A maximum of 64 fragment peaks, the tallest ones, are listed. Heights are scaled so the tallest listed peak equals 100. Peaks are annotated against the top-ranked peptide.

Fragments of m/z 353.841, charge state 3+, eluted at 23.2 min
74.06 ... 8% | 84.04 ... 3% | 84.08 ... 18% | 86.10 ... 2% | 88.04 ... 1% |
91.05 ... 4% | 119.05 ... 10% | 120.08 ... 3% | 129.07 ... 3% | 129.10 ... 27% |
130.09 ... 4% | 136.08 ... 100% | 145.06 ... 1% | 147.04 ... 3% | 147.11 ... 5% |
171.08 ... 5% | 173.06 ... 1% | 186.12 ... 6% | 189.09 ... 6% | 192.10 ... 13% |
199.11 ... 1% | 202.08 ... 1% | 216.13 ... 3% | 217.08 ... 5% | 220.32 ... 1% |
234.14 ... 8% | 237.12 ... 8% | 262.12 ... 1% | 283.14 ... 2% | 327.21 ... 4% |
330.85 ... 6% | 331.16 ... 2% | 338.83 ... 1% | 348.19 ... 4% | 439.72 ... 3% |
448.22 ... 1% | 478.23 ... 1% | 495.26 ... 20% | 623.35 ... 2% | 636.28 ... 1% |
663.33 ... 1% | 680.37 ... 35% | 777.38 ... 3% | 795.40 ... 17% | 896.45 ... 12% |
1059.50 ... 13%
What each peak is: imm Y = 136.08; y6 = 680.37; y1-H2O = 129.10; y4 = 495.26; imm K-NH3 = 84.08; y7 = 795.40; precursor = 1059.50; y8 = 896.45; a2 = 237.12; y2 = 234.14; y1^2+ = 74.06; int TD-CO = 189.09; int GK = 186.12; int TD = 217.08; y1 = 147.11; y3 = 348.19; y1-NH3 = 130.09; imm F = 120.08; y8-H2O^2+ = 439.72; y2-H2O = 216.13; y7-H2O = 777.38; y3-NH3 = 331.16; y5 = 623.35; y4-NH3 = 478.23; int DG = 173.06; imm D = 88.04; int DG-CO = 145.06; y6-NH3 = 663.33; int FN = 262.12; int DGKF = 448.22
Peptide call: YTDGKFNSK [high]
Chemical formula: C47H70N12O16
Theoretical neutral mass: 1058.5033 Da
Measured neutral mass: 1058.501 Da
Order taken from the database: none

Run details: The analysed material came from Homo sapiens. Conditions of this sample: extract: MHC class I immunoprecipitated peptides. Enzyme field: none; sample not digested. These spectra were measured on orbitrap.